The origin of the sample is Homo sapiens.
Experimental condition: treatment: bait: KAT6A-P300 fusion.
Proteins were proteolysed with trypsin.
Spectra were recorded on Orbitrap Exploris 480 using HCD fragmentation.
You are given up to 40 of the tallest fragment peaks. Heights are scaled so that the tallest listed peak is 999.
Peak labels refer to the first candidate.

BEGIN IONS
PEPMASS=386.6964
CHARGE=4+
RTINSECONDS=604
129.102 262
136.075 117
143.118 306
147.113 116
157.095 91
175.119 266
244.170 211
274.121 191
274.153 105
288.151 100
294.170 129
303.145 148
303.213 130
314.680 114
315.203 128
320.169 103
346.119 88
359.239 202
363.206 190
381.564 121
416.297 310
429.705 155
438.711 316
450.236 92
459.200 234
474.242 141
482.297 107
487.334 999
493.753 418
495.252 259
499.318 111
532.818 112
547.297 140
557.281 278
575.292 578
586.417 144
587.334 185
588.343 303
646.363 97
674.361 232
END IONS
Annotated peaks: y1 147.113, y2 303.213, y5 588.343, y6^2 363.206, y8^2 450.236, y9^2 493.753, b2 274.121, b4 459.200, y1-H2O 129.102, int(C(+57.02)NA) 346.119
Interpretation: IC(+57.02)NAVSSSHGLDRK
Posterior probability: 99%
Elemental formula: C62H106N22O22S; Mass error: -0.5 ppm; Bonds covered: 8 of 13; Protein match: Histone acetyltransferase KAT6A (KAT6A, Q92794); Position in protein: 32-45; Taxon: Homo sapiens; Precursor neutral mass: 1542.756 Da